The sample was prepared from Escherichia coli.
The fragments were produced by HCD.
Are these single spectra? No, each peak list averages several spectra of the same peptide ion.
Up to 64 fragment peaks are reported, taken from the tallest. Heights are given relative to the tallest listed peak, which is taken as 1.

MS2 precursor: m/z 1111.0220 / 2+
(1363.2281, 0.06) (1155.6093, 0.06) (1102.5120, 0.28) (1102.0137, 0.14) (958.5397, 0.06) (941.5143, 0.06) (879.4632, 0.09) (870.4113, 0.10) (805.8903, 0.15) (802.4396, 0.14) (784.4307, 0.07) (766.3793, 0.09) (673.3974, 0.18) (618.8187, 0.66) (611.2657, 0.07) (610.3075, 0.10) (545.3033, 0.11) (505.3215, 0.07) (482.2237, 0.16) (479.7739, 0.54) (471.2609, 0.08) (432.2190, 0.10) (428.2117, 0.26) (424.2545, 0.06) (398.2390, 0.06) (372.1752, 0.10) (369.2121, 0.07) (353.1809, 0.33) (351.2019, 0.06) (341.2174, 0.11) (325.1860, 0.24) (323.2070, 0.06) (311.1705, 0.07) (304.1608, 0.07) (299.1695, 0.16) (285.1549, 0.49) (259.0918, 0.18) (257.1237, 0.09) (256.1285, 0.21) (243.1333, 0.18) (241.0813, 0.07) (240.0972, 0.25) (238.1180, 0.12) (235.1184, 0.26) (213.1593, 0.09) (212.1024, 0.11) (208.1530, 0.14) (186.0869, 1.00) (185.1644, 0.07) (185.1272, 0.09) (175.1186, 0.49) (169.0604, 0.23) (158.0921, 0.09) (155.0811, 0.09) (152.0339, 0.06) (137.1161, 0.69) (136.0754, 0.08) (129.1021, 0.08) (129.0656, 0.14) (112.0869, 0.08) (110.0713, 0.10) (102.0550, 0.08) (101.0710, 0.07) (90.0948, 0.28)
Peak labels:
175.1186 → y1+
304.1608 → y2+
432.2190 → y3+
545.3033 → y4+
673.3974 → y5+
802.4396 → y6+
958.5397 → y7+
618.8187 → y9++
805.8903 → y13++
240.0972 → b2+
353.1809 → b3+
482.2237 → b4+
611.2657 → b5+
158.0921 → y1-NH3+
784.4307 → y6-H2O+
941.5143 → y7-NH3+
610.3075 → y9-NH3++
212.1024 → a2+
325.1860 → a3+
1102.0137 → parent-H2O++
1102.5120 → parent-NH3++
372.1752 → IEE internal
101.0710 → immonium Q
102.0550 → immonium E
112.0869 → immonium R-NH3
136.0754 → immonium Y
Sequences that fit:
#1 Q(pyro)QIEEATSDYDREKLQER, confident
PTMs: cyclisation to pyroglutamate on Q1
Calculated monoisotopic mass: 2220.0295 Da
Share of listed intensity explained: 39%
Backbone bonds with an ion: 12 of 17
From protein: Chaperonin GroEL (groEL, P0A6F5)
Position in protein: 351-368
Organism: Escherichia coli
Order not shown by the fragments: Q1-Q2, A6-D9, Y10-D11